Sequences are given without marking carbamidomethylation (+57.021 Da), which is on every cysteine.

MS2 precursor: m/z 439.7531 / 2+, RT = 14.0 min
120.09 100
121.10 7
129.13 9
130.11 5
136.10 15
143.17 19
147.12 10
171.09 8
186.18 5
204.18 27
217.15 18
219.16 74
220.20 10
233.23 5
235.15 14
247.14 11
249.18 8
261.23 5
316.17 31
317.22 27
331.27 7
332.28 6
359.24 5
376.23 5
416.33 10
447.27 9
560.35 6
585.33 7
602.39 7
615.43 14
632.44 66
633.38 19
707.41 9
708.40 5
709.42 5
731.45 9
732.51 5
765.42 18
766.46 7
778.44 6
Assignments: 129.13 y1-H2O, 147.12 y1, 186.18 y2-H2O, 204.18 y2, 219.16 a2, 247.14 b2, 316.17 b3-H2O, 317.22 y3, 416.33 y4, 615.43 y6-NH3, 632.44 y6, 633.38 y6 iso1, 731.45 y7
Possible identities:
  FVSEVIGK: 0.99
Chemical formula: C41H67N9O12
Monoisotopic mass: 877.4909 Da
Error: +0.8 ppm
Explained intensity: 50%
Organism: Nitrosopumilus maritimus
Residues the ladder does not order: S3-E4

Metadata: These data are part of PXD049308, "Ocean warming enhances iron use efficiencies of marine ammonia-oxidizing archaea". Organism: Nitrosopumilus maritimus SCM1. Sample details: strain: SCM1; material: whole cells; medium: trace metal clean medium with 1 mM ammonia. Digestion of the proteins employed trypsin. Instrument used: Orbitrap Fusion. Fragment masses are of low resolution, good to about 0.5 m/z.